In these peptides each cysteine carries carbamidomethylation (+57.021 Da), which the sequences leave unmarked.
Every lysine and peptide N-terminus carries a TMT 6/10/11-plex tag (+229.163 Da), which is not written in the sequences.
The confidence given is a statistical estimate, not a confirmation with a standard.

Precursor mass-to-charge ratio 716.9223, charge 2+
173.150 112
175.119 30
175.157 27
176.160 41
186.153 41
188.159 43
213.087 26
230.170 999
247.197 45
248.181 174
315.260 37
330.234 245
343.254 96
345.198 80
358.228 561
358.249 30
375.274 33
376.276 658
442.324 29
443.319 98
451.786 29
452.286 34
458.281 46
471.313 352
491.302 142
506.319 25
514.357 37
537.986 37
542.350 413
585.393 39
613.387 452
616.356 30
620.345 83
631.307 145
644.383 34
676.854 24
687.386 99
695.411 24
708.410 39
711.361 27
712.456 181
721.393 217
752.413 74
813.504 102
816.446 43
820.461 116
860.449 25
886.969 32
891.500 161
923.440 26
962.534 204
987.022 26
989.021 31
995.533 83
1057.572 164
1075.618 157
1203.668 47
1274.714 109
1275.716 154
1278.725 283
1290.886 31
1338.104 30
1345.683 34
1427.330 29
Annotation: whole tag (230.170) | a1+ (330.234) | b1+ (358.228) | y1+ (376.276) | a2+ (443.319) | b2+ (471.313) | y2+ (491.302) | a3+ (514.357) | b3+ (542.350) | a4+ (585.393) | b4+ (613.387) | y3+ (620.345) | precursor-NH3++ (708.410) | b5+ (712.456) | y4+ (721.393) | b6+ (813.504) | y5+ (820.461) | y6+ (891.500) | y7+ (962.534) | b8+ (1057.572) | y8+ (1075.618)
Best candidate: QLAAVTEDK
Reliability: 99%
Other possibilities: none
Chemical formula: C57[13C]8H111N13[15N]2O20
Calculated mass: 1431.8339 Da
Mass error: -2.7 ppm
Bond coverage: 8 of 8
Protein: Interleukin enhancer-binding factor 3 (ILF3, Q12906)
Residues: 135-143
Taxon: Homo sapiens
Order not shown by the fragments: none

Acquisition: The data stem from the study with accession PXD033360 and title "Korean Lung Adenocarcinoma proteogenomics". Sampled organism(s): Homo sapiens. Sample details: material: lung tissue; clinical group: never-smoker lung adenocarcinoma without EGFR or ALK alteration; extract: tryptic peptides, high-pH reversed-phase fraction, global proteome; fraction: 14. Protein digestion was performed with trypsin. Spectra were recorded on Q Exactive using HCD fragmentation.